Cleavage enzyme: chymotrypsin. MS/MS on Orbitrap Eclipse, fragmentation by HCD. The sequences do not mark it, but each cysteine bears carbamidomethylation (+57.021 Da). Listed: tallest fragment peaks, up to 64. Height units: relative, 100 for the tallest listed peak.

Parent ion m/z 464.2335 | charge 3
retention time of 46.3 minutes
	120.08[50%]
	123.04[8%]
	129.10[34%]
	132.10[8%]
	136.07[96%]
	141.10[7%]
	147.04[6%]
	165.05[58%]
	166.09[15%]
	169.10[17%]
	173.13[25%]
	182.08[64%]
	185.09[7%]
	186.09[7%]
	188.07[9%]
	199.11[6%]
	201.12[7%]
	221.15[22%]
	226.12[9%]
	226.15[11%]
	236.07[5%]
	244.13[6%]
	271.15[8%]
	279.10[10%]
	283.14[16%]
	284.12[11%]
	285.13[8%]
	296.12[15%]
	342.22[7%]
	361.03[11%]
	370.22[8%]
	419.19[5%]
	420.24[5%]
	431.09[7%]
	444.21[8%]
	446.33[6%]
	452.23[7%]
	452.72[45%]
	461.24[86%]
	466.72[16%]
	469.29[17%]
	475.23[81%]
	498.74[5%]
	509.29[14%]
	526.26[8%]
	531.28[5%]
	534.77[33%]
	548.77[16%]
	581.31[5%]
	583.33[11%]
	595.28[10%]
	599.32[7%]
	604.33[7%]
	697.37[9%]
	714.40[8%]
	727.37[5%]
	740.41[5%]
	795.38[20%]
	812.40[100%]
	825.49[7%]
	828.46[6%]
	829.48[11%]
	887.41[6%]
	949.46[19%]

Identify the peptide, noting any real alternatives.
1. GGRVVNNDHFLY | 0.99

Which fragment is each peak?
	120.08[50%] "F immonium"
	123.04[8%] "none"
	129.10[34%] "none"
	132.10[8%] "none"
	136.07[96%] "Y immonium"
	141.10[7%] "none"
	147.04[6%] "none"
	165.05[58%] "none"
	166.09[15%] "none"
	169.10[17%] "none"
	173.13[25%] "none"
	182.08[64%] "y1"
	185.09[7%] "none"
	186.09[7%] "none"
	188.07[9%] "none"
	199.11[6%] "none"
	201.12[7%] "none"
	221.15[22%] "none"
	226.12[9%] "none"
	226.15[11%] "none"
	236.07[5%] "none"
	244.13[6%] "none"
	271.15[8%] "b3"
	279.10[10%] "none"
	283.14[16%] "none"
	284.12[11%] "none"
	285.13[8%] "internal-HF"
	296.12[15%] "none"
	342.22[7%] "a4"
	361.03[11%] "none"
	370.22[8%] "b4"
	419.19[5%] "none"
	420.24[5%] "none"
	431.09[7%] "none"
	444.21[8%] "none"
	446.33[6%] "none"
	452.23[7%] "none"
	452.72[45%] "none"
	461.24[86%] "none"
	466.72[16%] "b9-17^2"
	469.29[17%] "b5"
	475.23[81%] "b9^2"
	498.74[5%] "none"
	509.29[14%] "none"
	526.26[8%] "none"
	531.28[5%] "none"
	534.77[33%] "none"
	548.77[16%] "b10^2"
	581.31[5%] "none"
	583.33[11%] "b6"
	595.28[10%] "none"
	599.32[7%] "none"
	604.33[7%] "none"
	697.37[9%] "b7"
	714.40[8%] "none"
	727.37[5%] "none"
	740.41[5%] "none"
	795.38[20%] "b8-17"
	812.40[100%] "b8"
	825.49[7%] "none"
	828.46[6%] "none"
	829.48[11%] "none"
	887.41[6%] "none"
	949.46[19%] "b9"

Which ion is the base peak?
It is b8 at m/z 812.40: the first 8 residues (GGRVVNND), charge 1+.

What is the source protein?
Rho GTPase-activating protein 35 (ARHGAP35, Q9NRY4), residues 64 to 75; the same sequence is also encoded elsewhere (other genes: 1).